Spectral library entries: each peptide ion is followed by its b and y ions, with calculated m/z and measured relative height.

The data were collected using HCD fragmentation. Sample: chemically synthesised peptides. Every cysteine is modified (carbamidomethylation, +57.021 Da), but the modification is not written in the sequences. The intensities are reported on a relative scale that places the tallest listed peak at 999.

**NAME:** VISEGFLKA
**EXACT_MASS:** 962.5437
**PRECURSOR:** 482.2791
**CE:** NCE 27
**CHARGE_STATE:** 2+
|peak_mz|RA|Ion|
|:---|:---|:---|
|213.160|247|b2|
|218.150|65|y2|
|300.192|22|b3|
|331.234|33|y3|
|376.203|7|y7(2+)|
|432.745|17|y8(2+)|
|437.755|4|b8(2+)|
|478.302|10|y4|
|486.256|2|b5|
|535.324|75|y5|
|633.324|11|b6|
|664.366|49|y6|
|746.408|6|b7|
|751.398|999|y7|
|864.483|101|y8|

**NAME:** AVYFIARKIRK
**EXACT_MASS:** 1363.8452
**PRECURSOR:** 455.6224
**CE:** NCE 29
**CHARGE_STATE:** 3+
|peak_mz|RA|Ion|
|:---|:---|:---|
|147.113|1|y1|
|171.113|68|b2|
|334.176|6|b3|
|350.751|1|y5(2+)|
|386.269|15|y6(2+)|
|416.298|2|y3|
|442.811|55|y7(2+)|
|475.285|3|b8(2+)|
|516.345|189|y8(2+)|
|544.393|4|y4|
|597.877|999|y9(2+)|
|647.411|71|y10(2+)|

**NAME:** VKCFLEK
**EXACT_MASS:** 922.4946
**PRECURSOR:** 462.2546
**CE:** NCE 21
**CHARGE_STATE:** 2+
|peak_mz|RA|Ion|
|:---|:---|:---|
|147.113|150|y1|
|228.171|236|b2|
|276.155|81|y2|
|388.201|48|b3|
|389.239|40|y3|
|412.720|456|y6(2+)|
|535.270|16|b4|
|536.308|84|y4|
|648.354|47|b5|
|696.339|999|y5|
|777.396|130|b6|
|824.433|104|y6|

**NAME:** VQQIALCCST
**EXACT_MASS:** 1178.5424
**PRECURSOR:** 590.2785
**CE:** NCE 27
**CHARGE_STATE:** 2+
|peak_mz|RA|Ion|
|:---|:---|:---|
|120.066|151|y1|
|207.098|227|y2|
|228.134|567|b2|
|356.193|698|b3|
|367.128|309|y3|
|469.277|299|b4|
|527.159|999|y4|
|540.314|447|b5|
|640.243|190|y5|
|653.398|405|b6|
|711.280|196|y6|
|813.429|135|b7|

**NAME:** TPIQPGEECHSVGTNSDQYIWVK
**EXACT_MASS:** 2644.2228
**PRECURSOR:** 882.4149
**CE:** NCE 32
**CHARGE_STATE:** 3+
|peak_mz|RA|Ion|
|:---|:---|:---|
|147.113|413|y1|
|199.108|806|b2|
|246.181|453|y2|
|312.192|764|b3|
|432.261|933|y3|
|440.250|999|b4|
|545.345|268|y4|
|575.253|96|b10(2+)|
|618.769|204|b11(2+)|
|668.304|40|b12(2+)|
|696.814|75|b13(2+)|
|708.408|139|y5|
|723.367|45|b7|
|747.338|40|b14(2+)|
|804.360|69|b15(2+)|
|836.466|155|y6|
|852.410|46|b8|
|905.389|151|b17(2+)|
|961.939|41|y16(2+)|
|969.418|164|b18(2+)|
|1012.440|110|b9|
|1038.526|163|y8|
|1050.950|50|b19(2+)|
|1054.971|78|y18(2+)|
|1103.497|796|y19(2+)|
|1107.492|39|b20(2+)|
|1152.568|147|y9|
|1253.616|95|y10|
|1272.595|31|y22(2+)|
|1310.638|419|y11|
|1335.600|33|b12|
|1409.706|148|y12|
|1496.738|179|y13|
|1633.797|55|y14|

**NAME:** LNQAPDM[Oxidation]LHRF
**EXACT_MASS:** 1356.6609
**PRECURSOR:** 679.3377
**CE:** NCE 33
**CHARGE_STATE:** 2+
|peak_mz|RA|Ion|
|:---|:---|:---|
|228.134|283|b2|
|322.187|167|y2|
|356.193|462|b3|
|360.187|8|y5(2+)|
|417.700|7|y6(2+)|
|427.230|165|b4|
|459.246|137|y3|
|466.226|233|y7(2+)|
|501.745|101|y8(2+)|
|565.774|36|y9(2+)|
|572.330|60|y4|
|596.798|24|b10(2+)|
|622.796|68|y10(2+)|
|639.310|21|b6|
|719.366|119|y5|
|834.393|52|y6|
|931.445|999|y7|
|1002.483|298|y8|
|1036.488|13|b9|
|1130.541|87|y9|
|1244.584|15|y10|

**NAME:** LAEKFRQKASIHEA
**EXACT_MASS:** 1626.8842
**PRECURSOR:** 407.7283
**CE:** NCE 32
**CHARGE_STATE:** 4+
|peak_mz|RA|Ion|
|:---|:---|:---|
|185.128|269|b2|
|219.098|100|y2|
|356.156|504|y3|
|378.206|72|y7(2+)|
|437.251|66|b7(2+)|
|438.914|356|y11(3+)|
|470.605|98|b12(3+)|
|481.928|530|y12(3+)|
|501.298|71|b8(2+)|
|505.607|999|y13(3+)|
|520.286|95|y9(2+)|
|536.817|52|b9(2+)|
|556.273|219|y5|
|580.333|78|b10(2+)|
|593.820|582|y10(2+)|
|657.867|800|y11(2+)|
|722.389|145|y12(2+)|

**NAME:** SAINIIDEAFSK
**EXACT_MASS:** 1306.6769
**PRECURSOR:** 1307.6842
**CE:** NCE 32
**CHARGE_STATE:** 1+
|peak_mz|RA|Ion|
|:---|:---|:---|
|234.145|229|y2|
|272.160|224|b3|
|381.213|334|y3|
|386.203|946|b4|
|452.250|611|y4|
|499.287|999|b5|
|581.293|762|y5|
|612.372|227|b6|
|696.320|905|y6|
|727.398|110|b7|
|809.404|593|y7|
|856.441|218|b8|
|922.488|237|y8|
|927.478|279|b9|
|1036.531|305|y9|
|1074.547|131|b10|

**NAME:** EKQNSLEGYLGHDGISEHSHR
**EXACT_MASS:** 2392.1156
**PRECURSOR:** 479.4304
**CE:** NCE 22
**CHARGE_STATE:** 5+
|peak_mz|RA|Ion|
|:---|:---|:---|
|175.119|22|y1|
|268.638|23|y4(2+)|
|294.143|32|b5(2+)|
|312.178|4|y2|
|350.685|14|b6(2+)|
|376.675|21|y6(2+)|
|392.183|18|y10(3+)|
|399.210|24|y3|
|411.190|117|y11(3+)|
|415.206|15|b7(2+)|
|448.885|145|y12(3+)|
|461.728|37|y8(2+)|
|500.246|15|b4|
|503.239|90|y13(3+)|
|519.242|31|y9(2+)|
|522.247|721|y14(3+)|
|525.249|7|b9(2+)|
|536.269|18|y4|
|565.261|999|y15(3+)|
|587.278|77|b5|
|587.771|34|y10(2+)|
|602.955|109|y16(3+)|
|616.282|147|y11(2+)|
|665.311|35|y5|
|672.824|79|y12(2+)|
|700.362|14|b6|
|752.343|9|y6|
|754.355|17|y13(2+)|
|782.866|25|y14(2+)|